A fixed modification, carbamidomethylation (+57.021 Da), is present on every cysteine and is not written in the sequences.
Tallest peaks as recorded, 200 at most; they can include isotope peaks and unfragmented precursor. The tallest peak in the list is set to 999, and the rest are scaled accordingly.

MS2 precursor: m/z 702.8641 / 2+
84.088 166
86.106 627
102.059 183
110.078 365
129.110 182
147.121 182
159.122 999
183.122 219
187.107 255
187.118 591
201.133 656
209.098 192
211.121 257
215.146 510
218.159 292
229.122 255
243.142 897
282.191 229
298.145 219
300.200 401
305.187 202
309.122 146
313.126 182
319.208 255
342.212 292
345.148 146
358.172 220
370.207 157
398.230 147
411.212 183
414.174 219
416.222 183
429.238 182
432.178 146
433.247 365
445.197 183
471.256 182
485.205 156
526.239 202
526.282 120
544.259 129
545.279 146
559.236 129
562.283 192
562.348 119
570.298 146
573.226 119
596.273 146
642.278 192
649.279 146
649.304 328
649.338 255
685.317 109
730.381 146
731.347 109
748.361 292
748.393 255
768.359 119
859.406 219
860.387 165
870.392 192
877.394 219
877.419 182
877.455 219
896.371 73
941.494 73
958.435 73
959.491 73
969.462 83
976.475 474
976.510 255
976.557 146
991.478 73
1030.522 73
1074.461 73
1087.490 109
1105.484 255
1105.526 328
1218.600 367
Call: SVIEVEVSENTAK
Probability: 99%
Also possible: none close
Chemical formula: C59H101N15O24 | Mass error: -0.5 ppm | Explained intensity: 20% | Bonds covered: 8 of 12 | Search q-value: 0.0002 | Species: Helicobacter pylori | Neutral mass: 1403.714 Da
Ions assigned:
187.107 → b2
416.222 → y4-NH3
429.238 → b4
433.247 → y4
544.259 → y10-H2O²⁺
562.283 → y5
649.304 → y6
730.381 → y7-H2O
731.347 → y7-NH3
748.393 → y7
859.406 → y8-H2O
860.387 → y8-NH3
877.419 → y8
976.510 → y9
1105.526 → y10
1218.600 → y11

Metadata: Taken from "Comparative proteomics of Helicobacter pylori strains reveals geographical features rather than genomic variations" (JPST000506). The sample: organism: Helicobacter pylori. Peptides were produced with trypsin as the protease.